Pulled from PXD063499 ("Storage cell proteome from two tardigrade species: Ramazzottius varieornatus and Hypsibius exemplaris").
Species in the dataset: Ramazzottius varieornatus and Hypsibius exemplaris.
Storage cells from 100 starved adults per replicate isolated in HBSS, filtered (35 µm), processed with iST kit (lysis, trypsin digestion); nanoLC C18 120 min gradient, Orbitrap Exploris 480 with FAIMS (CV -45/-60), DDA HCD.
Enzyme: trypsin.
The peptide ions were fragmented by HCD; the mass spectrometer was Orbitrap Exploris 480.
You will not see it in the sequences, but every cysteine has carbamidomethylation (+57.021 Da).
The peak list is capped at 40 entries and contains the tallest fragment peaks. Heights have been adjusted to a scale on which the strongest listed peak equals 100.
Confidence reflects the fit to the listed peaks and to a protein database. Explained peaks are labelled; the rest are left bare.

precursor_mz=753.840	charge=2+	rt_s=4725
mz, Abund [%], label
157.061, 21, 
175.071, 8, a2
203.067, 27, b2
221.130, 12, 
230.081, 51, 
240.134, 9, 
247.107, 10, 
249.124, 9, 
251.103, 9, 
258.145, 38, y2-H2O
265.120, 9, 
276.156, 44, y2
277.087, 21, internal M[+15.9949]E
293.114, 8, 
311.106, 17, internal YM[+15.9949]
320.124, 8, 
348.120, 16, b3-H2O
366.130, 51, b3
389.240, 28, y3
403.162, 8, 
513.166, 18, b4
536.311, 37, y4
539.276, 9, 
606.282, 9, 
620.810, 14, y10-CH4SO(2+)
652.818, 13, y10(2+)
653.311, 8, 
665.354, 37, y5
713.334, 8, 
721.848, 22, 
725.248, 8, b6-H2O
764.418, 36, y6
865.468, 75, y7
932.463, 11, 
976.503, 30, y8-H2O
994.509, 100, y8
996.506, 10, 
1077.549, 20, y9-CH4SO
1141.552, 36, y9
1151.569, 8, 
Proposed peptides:
1) SDYM[+15.9949]ETVEFIEK (99%)
Modified residues: oxidation on M4
Formula: C66H99N13O25S
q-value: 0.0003
Measured neutral mass: 1505.665 Da